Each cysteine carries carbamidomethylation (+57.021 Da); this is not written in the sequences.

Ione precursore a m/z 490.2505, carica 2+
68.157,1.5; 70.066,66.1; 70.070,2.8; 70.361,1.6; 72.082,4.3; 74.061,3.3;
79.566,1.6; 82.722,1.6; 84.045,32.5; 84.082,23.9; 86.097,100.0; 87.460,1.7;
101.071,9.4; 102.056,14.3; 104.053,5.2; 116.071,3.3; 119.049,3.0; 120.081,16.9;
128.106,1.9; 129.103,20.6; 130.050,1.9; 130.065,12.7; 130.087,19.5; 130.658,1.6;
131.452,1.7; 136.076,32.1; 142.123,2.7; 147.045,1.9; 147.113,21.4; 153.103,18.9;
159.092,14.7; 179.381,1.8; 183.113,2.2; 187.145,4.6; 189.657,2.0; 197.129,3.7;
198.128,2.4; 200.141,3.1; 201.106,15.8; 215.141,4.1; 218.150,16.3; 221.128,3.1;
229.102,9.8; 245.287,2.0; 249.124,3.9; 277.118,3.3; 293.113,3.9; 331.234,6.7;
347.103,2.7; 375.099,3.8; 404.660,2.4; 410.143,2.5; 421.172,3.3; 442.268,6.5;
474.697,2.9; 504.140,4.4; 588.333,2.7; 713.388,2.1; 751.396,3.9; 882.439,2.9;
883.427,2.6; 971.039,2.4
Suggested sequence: PMYEQLAK, 0.99
Mods: none | Bonds covered: 6 of 7 | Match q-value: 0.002 | Neutral mass: 978.486 Da | Order taken from the database: E4-Q5
Peak identities: 70.066: imm P | 84.045: imm E-H2O | 84.082: imm K-NH3 | 86.097: imm L/I | 101.071: imm Q | 102.056: imm E | 104.053: imm M | 129.103: y1-H2O+ | 130.087: y1-NH3+ | 136.076: imm Y | 147.113: y1+ | 200.141: y2-H2O+ | 201.106: a2+ | 218.150: y2+ | 229.102: b2+ | 293.113: YE internal | 331.234: y3+ | 421.172: YEQ internal | 442.268: y4-NH3+ | 588.333: y5+ | 751.396: y6+ | 882.439: y7+

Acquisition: For digestion, trypsin was used. Dissociation method: HCD.